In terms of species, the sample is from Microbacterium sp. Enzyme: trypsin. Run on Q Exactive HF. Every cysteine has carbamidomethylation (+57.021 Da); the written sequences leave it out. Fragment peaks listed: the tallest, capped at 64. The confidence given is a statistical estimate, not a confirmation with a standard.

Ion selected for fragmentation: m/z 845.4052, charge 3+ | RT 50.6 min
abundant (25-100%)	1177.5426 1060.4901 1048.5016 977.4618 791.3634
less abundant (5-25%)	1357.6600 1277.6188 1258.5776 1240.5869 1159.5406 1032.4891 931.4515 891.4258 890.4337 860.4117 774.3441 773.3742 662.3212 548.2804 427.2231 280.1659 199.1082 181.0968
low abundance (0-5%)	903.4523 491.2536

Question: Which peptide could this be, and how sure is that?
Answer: STGERDTIAEPTVEASVENGTTNR
ID confidence: confident

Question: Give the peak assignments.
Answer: {"181.10": "internal PT-H2O", "199.11": "internal PT", "491.25": "y(4)", "548.28": "y(5)", "662.32": "y(6)", "774.34": "y(7)-NH3", "791.36": "y(7)", "860.41": "b(8)", "890.43": "y(8)", "903.45": "a(9)", "931.45": "b(9)", "977.46": "y(9)", "1032.49": "a(10)", "1048.50": "y(10)", "1060.49": "b(10)", "1159.54": "y(11)-H2O", "1177.54": "y(11)", "1240.59": "b(12)-H2O", "1357.66": "b(13)"}

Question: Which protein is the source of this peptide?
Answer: Xaa-Pro aminopeptidase (F6W70_05575, A0AAD3ZZT5, Microbacterium maritypicum), residues 2 to 25 (not unique: other genes encoding it, 1).

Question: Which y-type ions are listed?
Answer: y4, y5, y6, y7, y8, y9, y10 and y11.

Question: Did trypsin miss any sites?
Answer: It contains 1, located after R5.

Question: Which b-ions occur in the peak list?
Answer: b8, b9, b10 and b13.